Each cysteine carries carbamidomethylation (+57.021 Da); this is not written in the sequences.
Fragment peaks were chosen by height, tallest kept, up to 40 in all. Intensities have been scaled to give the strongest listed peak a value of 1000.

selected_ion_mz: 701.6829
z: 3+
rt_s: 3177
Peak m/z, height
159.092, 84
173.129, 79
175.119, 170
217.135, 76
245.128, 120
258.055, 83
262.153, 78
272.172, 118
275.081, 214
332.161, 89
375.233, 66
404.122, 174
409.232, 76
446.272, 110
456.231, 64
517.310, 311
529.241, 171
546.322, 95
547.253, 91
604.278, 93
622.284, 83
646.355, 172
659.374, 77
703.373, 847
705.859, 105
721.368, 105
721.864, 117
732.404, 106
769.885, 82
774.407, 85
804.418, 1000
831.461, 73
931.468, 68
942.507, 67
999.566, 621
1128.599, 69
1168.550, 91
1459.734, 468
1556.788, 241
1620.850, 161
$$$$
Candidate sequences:
1) AGSPFSPPPSSSSLTGEAAISR, strong, 90%
Modified residues: none | Intensity explained: 61% | Backbone bonds with an ion: 10 of 21 | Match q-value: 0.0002 | Precursor neutral mass: 2102.027 Da | Residues the ladder does not order: A1-S6, P8-L14
Peak annotations:
175.119 → y1
262.153 → y2
375.233 → y3
446.272 → y4
517.310 → y5
646.355 → y6
703.373 → y7
804.418 → y8
1459.734 → y15
1556.788 → y16
547.253 → b6
245.128 → y2-NH3
721.368 → y15-H2O 2+
721.864 → y15-NH3 2+
769.885 → y16-H2O 2+
529.241 → b6-H2O
332.161 → int. SPF

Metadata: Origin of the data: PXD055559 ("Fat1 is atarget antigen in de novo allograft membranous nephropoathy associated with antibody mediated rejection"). Sample organism: Homo sapiens. Protease for the digest: trypsin. Spectra from Q Exactive.